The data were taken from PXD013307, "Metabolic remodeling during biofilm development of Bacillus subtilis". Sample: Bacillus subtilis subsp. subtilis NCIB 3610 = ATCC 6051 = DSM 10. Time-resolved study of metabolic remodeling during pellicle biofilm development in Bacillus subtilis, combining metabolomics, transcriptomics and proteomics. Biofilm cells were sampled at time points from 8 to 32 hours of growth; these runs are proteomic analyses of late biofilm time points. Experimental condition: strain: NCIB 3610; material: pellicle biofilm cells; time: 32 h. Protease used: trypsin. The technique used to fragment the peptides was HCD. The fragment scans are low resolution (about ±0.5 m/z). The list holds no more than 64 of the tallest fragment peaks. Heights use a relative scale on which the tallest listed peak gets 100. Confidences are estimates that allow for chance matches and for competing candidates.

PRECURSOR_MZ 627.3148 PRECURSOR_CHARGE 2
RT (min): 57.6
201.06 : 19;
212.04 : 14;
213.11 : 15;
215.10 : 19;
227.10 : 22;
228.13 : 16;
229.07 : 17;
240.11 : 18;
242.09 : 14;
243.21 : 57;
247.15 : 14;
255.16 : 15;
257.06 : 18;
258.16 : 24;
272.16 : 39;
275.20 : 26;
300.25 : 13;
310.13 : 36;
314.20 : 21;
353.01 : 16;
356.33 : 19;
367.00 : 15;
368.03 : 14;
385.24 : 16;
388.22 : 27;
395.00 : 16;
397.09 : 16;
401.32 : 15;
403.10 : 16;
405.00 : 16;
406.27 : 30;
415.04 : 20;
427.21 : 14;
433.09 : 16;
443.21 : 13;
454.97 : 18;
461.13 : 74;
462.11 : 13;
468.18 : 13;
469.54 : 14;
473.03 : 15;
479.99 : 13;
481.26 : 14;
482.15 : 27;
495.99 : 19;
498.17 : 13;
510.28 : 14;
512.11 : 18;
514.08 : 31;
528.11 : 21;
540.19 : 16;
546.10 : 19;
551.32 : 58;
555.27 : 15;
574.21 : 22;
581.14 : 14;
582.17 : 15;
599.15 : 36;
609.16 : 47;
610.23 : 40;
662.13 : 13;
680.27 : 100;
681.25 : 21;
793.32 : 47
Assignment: (pyro)-QYWIEYLQK
Confidence in the match: very strong
Other candidates: nothing close
PTMs: cyclisation to pyroglutamate on the N-terminus
Elemental formula: C62H84N12O16
Mass error: +1.8 ppm
Intensity explained: 31%
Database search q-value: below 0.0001
Taxon: Bacillus subtilis
Neutral mass: 1252.615 Da
Residues the ladder does not order: Q1-W3, L7-K9
Identified fragments:
* 680.27 = y5+
* 461.13 = b3+
* 551.32 = y4+
* 793.32 = y6+
* 388.22 = y3+
* 275.20 = y2+ or b2+
* 574.21 = b4+
* 681.25 = y5+ iso1
* 257.06 = b2-H2O+
* 433.09 = a3+
* 247.15 = a2+
* 443.21 = b3-H2O+
* 462.11 = b3+ iso1